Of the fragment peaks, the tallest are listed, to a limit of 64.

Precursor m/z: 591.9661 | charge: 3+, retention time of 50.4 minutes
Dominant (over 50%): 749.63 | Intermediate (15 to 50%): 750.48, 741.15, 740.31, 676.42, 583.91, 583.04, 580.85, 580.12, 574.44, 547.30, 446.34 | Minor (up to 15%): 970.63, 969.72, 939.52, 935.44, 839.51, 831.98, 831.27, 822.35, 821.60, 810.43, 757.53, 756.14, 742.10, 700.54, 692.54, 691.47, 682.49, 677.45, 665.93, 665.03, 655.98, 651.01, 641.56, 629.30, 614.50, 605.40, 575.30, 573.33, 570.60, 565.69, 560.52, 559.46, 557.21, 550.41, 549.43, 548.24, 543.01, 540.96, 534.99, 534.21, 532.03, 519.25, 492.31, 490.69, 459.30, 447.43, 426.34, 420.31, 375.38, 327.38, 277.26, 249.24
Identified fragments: 375.38: y3 +SLR | 446.34: y4 +A | 547.30: y5 +T | 676.42: y6 +E | 839.51: y7 +Y | 420.31: y7++ | 749.63: y13++ | 831.27: y14++ +Y | 277.26: b2 +LY | 492.31: b4 +SK | 935.44: b8 | 614.50: b10++ +YE | 665.03: b11++ +T | 700.54: b12++ +A | 540.96: b9-H2O++ | 691.47: b12-H2O++ | 249.24: a2 | 447.43: y4 isotope | 548.24: y5 isotope
Proposed peptide: LYSKPC[Propionamide]ATYETASLR, likely, 65%
Observed mass: 1772.876 Da

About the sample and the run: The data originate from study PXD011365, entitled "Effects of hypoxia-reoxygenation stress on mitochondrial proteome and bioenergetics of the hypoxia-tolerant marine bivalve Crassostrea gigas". Sample origin: Magallana gigas. The sample: material: gill mitochondria; extract: phosphoprotein-enriched mitochondrial proteins. The proteins were cleaved with trypsin. Note that fragmentation was by CID. Fragment m/z values are accurate only to about 0.5.